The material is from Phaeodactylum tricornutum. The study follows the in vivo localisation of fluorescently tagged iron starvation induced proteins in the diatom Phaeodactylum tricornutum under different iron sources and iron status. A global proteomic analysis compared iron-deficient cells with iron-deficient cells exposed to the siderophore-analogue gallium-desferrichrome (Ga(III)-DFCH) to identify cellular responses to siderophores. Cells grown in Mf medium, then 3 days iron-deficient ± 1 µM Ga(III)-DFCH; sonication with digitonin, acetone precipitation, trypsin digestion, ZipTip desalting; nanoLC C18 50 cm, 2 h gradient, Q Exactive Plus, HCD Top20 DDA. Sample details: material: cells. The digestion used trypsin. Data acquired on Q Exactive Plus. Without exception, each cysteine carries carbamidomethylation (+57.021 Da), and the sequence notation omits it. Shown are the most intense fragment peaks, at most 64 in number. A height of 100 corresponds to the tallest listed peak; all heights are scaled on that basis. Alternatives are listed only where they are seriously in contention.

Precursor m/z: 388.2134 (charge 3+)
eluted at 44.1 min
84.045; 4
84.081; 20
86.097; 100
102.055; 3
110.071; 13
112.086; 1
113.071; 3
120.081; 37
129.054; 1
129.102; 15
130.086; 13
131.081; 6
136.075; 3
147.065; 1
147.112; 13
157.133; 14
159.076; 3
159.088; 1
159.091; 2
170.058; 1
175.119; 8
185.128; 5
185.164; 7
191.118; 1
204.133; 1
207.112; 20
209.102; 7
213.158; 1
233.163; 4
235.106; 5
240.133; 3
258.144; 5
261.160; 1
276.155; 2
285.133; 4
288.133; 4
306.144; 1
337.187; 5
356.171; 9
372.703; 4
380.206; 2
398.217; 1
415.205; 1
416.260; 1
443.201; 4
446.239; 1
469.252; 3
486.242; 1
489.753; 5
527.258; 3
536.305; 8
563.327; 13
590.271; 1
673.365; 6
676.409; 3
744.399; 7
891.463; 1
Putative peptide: LASFAHFLEK (confidence 99%)
Precursor error: +0.1 ppm | Source protein: Uncharacterized protein (PTTT1_LOCUS30376, A0A8J9X8A9) | Organism: Phaeodactylum tricornutum | Order taken from the database: L1-A2, F7-L8
Assignments:
| m/z | ion |
|---|---|
| 147.11 | y1+ |
| 276.16 | y2+ |
| 536.31 | y4+ |
| 673.37 | y5+ |
| 337.19 | y5++ |
| 744.40 | y6+ |
| 372.70 | y6++ |
| 891.46 | y7+ |
| 446.24 | y7++ |
| 489.75 | y8++ |
| 185.13 | b2+ |
| 129.10 | y1-H2O+ |
| 130.09 | y1-NH3+ |
| 258.14 | y2-H2O+ |
| 157.13 | a2+ |
| 131.08 | internal AS-CO |
| 159.08 | internal AS |
| 207.11 | internal SF-CO |
| 209.10 | internal AH |
| 233.16 | internal FL-CO |
| 235.11 | internal SF |
| 261.16 | internal FL |
| 285.13 | internal HF |
| 288.13 | internal ASF-H2O |
| 306.14 | internal ASF |
| 356.17 | internal FAH |
| 398.22 | internal HFL |
| 443.20 | internal SFAH |
| 469.25 | internal AHFL |
| 527.26 | internal HFLE |
| 84.05 | Imm-E-H2O |
| 84.08 | Imm-K-NH3 |
| 86.10 | Imm-L/I |
| 102.06 | Imm-E |
| 110.07 | Imm-H |
| 120.08 | Imm-F |